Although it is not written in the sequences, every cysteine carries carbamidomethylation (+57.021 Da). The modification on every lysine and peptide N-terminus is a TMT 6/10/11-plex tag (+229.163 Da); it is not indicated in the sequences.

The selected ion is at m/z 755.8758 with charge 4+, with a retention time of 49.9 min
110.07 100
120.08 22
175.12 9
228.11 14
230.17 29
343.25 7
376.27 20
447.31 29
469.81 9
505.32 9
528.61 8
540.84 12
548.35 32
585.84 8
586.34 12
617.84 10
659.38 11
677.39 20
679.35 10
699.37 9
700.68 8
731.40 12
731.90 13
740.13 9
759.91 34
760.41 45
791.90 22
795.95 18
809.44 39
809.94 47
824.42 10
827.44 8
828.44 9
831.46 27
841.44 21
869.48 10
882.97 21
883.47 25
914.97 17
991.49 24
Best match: LM(ox)NSKGEYQGVFHCAM(ox)ETAK, 0.99
Molecular formula: C122[13C]12H213N30[15N]3O39S3; Monoisotopic mass: 3019.5174 Da; Mass error: -14.3 ppm; Share of listed intensity explained: 52%; Source protein: Mitochondrial dicarboxylate carrier (Slc25a10, Q9QZD8); Residues: 226-245; Taxon: Mus musculus; Order not fixed by the main ion series: M2-E7, Q9-G10, H13-A15
What each peak is: 110.07 immonium H | 120.08 immonium F | 230.17 whole tag | 343.25 b1 | 376.27 y1 | 447.31 y2 | 548.35 y3 | 617.84 b7++ | 659.38 y4-H2O | 677.39 y4 | 699.37 b8++ | 791.90 b10++ | 824.42 y5 | 831.46 y6-CH4SO | 841.44 b11++ | 914.97 b12++ | 991.49 y7-CH4SO

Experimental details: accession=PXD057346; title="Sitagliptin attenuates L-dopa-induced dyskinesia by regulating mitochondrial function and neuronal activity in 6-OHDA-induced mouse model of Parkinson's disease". The sample was prepared from Mus musculus. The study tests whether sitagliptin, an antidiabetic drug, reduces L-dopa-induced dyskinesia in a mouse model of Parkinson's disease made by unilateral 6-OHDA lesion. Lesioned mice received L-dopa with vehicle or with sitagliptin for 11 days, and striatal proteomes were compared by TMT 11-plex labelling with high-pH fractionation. Conditions of this sample: run type: fraction series; material: striatum; mixed conditions: vehicle + L-dopa and sitagliptin + L-dopa; fraction: fraction 09. Proteins were cut into peptides with trypsin. Tandem mass spectra were obtained on Orbitrap Exploris 240 by means of HCD fragmentation.